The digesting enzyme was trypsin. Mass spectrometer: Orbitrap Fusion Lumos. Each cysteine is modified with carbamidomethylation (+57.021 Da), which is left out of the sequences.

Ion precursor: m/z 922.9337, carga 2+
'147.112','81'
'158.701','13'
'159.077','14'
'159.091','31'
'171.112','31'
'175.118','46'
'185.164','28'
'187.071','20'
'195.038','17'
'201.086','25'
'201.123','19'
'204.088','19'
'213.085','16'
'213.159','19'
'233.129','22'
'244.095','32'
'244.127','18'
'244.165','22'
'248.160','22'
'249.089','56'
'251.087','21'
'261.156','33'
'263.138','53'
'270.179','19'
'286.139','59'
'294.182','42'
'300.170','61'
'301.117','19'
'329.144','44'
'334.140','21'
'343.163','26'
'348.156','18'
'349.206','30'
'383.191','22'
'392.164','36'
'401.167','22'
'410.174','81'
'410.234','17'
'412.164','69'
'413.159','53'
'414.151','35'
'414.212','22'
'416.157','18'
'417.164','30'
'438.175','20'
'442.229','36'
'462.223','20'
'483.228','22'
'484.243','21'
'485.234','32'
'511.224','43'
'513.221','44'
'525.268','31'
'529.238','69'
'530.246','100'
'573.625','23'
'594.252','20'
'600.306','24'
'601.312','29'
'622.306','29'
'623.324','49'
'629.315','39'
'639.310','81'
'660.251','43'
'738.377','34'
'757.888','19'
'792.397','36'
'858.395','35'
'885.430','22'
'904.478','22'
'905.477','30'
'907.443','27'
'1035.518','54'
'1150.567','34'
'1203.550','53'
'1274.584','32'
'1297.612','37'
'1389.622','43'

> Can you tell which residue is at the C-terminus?
K, lysine.

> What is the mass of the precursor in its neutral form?
Using (m/z − 1.00728) × 2, the mass is 1843.853 Da.

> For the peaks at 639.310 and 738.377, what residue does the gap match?
Between the peaks lies a gap of 99.067, matching valine (V), for which the residue mass is 99.068.

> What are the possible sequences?
VADGLDAGTCFVNTYNK (confidence 0.99)

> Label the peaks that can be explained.
y1 at 147.112, b2 at 171.112, int. ADG at 244.095, y2-NH3 at 244.127, y2 at 261.156, b3 at 286.139, b4 at 343.163, int. DGLD at 401.167, y4 at 525.268, y5 at 639.310, y6 at 738.377, y10 at 1203.550, y11 at 1274.584, y12 at 1389.622

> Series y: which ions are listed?
y1, y2, y4, y5, y6, y10, y11 and y12.